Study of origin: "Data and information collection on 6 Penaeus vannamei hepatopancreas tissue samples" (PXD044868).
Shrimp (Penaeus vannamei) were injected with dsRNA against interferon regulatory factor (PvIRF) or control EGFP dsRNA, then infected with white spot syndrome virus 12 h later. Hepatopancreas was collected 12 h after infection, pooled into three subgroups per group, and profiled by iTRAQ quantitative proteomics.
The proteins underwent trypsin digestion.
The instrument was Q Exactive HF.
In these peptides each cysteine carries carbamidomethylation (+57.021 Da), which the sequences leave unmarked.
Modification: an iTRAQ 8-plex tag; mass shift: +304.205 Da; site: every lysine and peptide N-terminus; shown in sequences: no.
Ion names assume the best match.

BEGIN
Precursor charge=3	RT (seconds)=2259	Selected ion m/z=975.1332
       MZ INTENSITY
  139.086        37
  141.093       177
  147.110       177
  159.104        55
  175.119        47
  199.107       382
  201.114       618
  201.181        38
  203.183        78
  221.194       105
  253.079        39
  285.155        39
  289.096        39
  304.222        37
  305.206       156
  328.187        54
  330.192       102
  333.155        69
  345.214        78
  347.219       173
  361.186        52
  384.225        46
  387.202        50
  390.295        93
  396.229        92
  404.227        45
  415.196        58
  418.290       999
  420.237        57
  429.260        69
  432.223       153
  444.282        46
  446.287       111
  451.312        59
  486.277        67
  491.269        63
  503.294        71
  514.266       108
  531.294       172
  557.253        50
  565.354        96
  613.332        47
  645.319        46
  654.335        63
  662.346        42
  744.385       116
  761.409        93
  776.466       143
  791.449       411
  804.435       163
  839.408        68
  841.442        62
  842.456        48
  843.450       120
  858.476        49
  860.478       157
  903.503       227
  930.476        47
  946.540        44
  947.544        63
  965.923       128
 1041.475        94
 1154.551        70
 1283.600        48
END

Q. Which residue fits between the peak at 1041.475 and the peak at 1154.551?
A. Between the peaks lies a gap of 113.076, matching leucine or isoleucine (L/I), for which the residue mass is 113.084.

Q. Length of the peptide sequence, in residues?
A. A total of 22 residues.

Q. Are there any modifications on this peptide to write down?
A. Yes. What should be reported: oxidation on M12.

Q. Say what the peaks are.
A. 451.31 = y1, 565.35 = y3, 791.45 = y5, 396.23 = y5 2+, 947.54 = y7, 420.24 = b1, 491.27 = b2, 654.34 = b3, 839.41 = b5, 1041.48 = b7, 1154.55 = b8, 1283.60 = b9

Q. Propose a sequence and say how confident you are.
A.
1. DAYGQSDIEDSM(+15.99)ICAGVPEGGK, very high

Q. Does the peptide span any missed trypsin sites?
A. Missed cleavages: none.

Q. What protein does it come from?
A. Trypsin (C7M84_012957, A0A3R7M720), residues 191 to 212 (other genes whose proteins hold it: 9).

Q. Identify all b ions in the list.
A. b1, b2, b3, b5, b7, b8 and b9.

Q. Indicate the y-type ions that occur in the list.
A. y1, y3, y5 and y7.